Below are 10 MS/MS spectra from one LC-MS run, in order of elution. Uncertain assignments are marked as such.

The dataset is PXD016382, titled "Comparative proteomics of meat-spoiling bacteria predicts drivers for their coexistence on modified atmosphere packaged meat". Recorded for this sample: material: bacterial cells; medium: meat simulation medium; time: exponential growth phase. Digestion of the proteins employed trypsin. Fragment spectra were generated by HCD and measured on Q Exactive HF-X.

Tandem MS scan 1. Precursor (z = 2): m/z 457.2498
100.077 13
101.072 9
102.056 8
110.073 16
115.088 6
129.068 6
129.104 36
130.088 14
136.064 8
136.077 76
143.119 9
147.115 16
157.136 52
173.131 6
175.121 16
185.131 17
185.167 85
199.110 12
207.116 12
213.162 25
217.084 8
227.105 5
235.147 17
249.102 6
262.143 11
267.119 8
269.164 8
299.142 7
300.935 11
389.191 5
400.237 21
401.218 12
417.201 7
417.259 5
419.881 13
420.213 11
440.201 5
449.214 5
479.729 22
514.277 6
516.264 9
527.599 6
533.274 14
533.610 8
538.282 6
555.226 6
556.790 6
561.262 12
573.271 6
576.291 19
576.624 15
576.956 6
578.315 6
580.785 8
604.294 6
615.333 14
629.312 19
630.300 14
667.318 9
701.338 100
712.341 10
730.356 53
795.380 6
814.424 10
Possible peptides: unidentified

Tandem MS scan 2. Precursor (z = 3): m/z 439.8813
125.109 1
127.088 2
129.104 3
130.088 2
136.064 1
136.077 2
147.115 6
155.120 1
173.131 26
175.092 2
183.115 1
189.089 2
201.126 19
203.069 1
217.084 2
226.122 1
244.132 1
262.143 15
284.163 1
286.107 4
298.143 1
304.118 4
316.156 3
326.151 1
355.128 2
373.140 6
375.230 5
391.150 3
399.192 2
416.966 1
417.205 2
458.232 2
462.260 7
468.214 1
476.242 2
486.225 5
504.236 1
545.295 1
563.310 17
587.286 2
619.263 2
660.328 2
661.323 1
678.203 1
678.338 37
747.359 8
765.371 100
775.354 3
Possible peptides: none found

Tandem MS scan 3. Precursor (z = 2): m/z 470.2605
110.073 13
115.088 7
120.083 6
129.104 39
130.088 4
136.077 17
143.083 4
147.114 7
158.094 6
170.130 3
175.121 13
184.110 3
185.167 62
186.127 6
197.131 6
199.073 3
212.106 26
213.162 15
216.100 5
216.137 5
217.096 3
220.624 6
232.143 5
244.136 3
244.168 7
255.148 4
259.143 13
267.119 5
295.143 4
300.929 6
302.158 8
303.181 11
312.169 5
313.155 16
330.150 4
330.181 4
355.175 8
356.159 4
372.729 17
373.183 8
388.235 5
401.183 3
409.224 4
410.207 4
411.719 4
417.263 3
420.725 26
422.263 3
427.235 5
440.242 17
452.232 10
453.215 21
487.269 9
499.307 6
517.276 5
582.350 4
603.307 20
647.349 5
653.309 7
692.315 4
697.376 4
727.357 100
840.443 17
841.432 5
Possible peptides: unidentified

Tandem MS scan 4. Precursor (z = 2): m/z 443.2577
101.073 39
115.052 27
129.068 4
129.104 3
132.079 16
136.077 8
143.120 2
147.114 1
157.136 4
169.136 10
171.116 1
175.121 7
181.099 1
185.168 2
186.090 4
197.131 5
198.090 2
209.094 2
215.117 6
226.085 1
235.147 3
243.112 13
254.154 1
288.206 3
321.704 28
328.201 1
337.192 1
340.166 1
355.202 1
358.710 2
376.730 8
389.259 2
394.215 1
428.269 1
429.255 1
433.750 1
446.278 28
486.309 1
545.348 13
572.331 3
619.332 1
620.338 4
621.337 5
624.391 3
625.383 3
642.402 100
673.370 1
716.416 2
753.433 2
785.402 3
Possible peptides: unidentified

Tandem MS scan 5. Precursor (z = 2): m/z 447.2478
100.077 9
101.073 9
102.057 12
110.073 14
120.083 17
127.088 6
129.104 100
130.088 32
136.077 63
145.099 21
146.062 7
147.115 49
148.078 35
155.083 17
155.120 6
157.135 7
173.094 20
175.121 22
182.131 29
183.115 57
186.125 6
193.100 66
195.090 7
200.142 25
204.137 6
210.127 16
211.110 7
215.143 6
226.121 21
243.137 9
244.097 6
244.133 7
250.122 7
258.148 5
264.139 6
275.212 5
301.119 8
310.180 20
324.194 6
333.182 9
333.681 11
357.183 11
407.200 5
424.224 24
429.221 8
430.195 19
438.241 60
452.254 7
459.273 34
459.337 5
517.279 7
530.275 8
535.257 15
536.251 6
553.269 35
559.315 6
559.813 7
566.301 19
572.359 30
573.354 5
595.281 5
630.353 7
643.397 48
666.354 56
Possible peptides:
1. VQIENYK, probability 75%
2. QVIENYK, probability 15%
Labelled peaks, taking the likeliest candidate: 101.073: imm Q | 102.057: imm E | 129.104: y1-H2O | 130.088: y1-NH3 | 136.077: imm Y | 147.115: y1 | 200.142: a2 | 210.127: b2-H2O | 211.110: b2-NH3 | 310.180: y2 | 324.194: b3-NH3 | 333.681: y5(2+) | 357.183: internal IEN | 407.200: y3-NH3 | 424.224: y3 | 438.241: precursor-H2O(2+) | 452.254: b4-H2O | 535.257: y4-H2O | 553.269: y4 | 566.301: b5-H2O | 666.354: y5

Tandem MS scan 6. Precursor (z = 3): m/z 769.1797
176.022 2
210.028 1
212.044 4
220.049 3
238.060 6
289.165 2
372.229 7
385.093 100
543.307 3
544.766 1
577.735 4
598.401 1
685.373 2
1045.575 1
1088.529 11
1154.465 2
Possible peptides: no peptide assigned

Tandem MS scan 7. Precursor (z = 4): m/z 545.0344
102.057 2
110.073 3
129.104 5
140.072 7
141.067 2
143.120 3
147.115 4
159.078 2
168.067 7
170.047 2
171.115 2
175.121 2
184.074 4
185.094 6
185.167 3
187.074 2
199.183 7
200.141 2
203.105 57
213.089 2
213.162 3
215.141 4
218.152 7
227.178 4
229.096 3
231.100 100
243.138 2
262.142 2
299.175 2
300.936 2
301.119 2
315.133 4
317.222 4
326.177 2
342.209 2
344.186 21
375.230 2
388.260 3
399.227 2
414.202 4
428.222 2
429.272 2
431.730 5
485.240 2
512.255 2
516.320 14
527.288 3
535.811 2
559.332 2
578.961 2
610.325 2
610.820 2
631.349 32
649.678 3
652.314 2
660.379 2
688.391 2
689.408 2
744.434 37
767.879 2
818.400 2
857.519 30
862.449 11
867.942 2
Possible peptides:
1. TELVVTHEEINDHTVEGVR, probability 90%
Calculated monoisotopic mass: 2176.0760 Da
Precursor error: +14.9 ppm
Backbone bonds with an ion: 9 of 18
Labelled peaks: 102.057: imm E | 110.073: imm H | 159.078: internal EG-CO | 175.121: y1 | 185.167: internal LV-CO | 187.074: internal EG | 203.105: a2 | 213.089: b2-H2O | 213.162: internal LV | 215.141: internal EL-CO | 231.100: b2 | 243.138: internal EL | 326.177: b3-H2O | 342.209: internal ELV | 344.186: b3 | 399.227: y7(2+) | 512.255: y13(3+) | 559.332: y5 | 578.961: y15(3+) | 649.678: y17(3+) | 660.379: y6 | 767.879: y13(2+) | 818.400: y14(2+) | 867.942: y15(2+)
Probably co-isolated: TEILDGAAVAK (2+), giving 147.115: y1 | 218.152: y2 | 317.222: y3 | 388.260: y4 | 516.320: y6 | 631.349: y7 | 744.434: y8 | 857.519: y9

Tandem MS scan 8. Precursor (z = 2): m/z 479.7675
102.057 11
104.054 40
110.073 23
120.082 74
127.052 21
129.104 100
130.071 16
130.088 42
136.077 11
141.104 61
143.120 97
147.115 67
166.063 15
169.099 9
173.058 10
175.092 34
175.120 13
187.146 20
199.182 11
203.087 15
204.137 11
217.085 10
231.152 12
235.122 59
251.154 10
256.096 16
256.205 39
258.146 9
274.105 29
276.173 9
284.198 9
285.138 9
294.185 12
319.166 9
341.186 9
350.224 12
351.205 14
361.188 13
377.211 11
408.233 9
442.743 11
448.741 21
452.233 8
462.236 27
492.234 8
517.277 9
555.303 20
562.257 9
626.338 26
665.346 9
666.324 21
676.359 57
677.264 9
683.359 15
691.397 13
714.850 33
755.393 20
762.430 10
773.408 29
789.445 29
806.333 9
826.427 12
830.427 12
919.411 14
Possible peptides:
1. KGEVTPAEK, probability 75%
Labelled peaks: 102.057: imm E | 129.104: y1-H2O | 130.088: y1-NH3 | 147.115: y1 | 169.099: b2-NH3 | 258.146: b5(2+) | 755.393: y7-H2O | 773.408: y7 | 830.427: y8

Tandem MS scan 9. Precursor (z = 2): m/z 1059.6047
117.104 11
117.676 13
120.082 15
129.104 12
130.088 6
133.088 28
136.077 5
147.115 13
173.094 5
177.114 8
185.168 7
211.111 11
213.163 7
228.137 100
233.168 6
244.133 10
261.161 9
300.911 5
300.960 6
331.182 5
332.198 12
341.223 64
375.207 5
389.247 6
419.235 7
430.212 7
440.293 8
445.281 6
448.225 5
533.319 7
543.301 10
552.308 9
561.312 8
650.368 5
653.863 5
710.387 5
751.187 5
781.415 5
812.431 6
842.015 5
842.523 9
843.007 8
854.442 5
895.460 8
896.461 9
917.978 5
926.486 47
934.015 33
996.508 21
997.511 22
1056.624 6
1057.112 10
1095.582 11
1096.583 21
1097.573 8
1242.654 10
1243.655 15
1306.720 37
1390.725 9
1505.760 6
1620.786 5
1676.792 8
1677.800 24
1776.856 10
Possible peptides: no reliable match

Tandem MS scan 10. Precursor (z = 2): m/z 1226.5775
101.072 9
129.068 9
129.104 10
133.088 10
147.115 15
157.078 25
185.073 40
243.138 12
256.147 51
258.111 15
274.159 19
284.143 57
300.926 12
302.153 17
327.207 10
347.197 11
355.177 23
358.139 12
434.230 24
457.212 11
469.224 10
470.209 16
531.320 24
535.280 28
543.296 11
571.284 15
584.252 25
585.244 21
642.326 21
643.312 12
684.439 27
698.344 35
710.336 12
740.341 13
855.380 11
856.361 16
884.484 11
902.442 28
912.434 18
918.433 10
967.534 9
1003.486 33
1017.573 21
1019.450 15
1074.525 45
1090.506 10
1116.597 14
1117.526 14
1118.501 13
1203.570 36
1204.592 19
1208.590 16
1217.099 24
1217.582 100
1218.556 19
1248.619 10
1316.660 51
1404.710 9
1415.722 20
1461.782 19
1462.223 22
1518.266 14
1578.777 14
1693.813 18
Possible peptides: unassigned